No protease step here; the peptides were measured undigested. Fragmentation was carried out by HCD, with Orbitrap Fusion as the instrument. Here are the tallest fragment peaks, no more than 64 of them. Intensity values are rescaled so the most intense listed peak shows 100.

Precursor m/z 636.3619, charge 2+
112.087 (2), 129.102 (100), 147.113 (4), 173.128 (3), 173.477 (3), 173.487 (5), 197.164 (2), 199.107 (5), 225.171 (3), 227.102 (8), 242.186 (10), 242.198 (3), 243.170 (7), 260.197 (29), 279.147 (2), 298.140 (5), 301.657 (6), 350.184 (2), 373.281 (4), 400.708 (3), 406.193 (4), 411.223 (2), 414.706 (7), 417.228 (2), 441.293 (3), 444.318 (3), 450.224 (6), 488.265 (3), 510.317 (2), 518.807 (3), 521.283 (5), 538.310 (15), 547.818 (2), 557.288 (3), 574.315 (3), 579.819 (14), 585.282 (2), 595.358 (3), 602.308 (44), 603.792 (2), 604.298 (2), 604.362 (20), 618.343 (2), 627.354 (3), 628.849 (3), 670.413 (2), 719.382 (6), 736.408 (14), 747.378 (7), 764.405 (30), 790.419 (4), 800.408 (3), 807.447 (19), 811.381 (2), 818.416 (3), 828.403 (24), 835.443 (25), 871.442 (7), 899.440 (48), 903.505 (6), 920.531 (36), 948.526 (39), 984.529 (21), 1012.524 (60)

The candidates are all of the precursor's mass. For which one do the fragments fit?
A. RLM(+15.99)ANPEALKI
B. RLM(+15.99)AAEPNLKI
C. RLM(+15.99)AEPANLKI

Choose A, RLM(+15.99)ANPEALKI. Ion matches (b and y): 14 for A, 7 for B and 7 for C.

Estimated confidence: confident, 99%
Assigned peaks:
  112.09 immonium R-NH3
  242.19 y2-H2O
  242.20 a2
  243.17 y2-NH3
  260.20 y2
  298.14 PEA internal
  301.66 b5(2+)
  350.18 b6(2+)
  373.28 y3
  406.19 b7-NH3(2+)
  411.22 PEAL internal
  414.71 b7(2+)
  417.23 b3
  444.32 y4
  450.22 b8(2+)
  488.27 b4
  538.31 b5-CH4SO
  574.32 a5
  585.28 b5-NH3
  602.31 b5
  604.36 precursor-CH4SO(2+)
  627.35 precursor-H2O(2+)
  670.41 y6
  764.41 b7-CH4SO
  800.41 a7
  811.38 b7-NH3
  828.40 b7
  835.44 b8-CH4SO
  871.44 a8
  899.44 b8
  948.53 b9-CH4SO
  984.53 a9
  1012.52 b9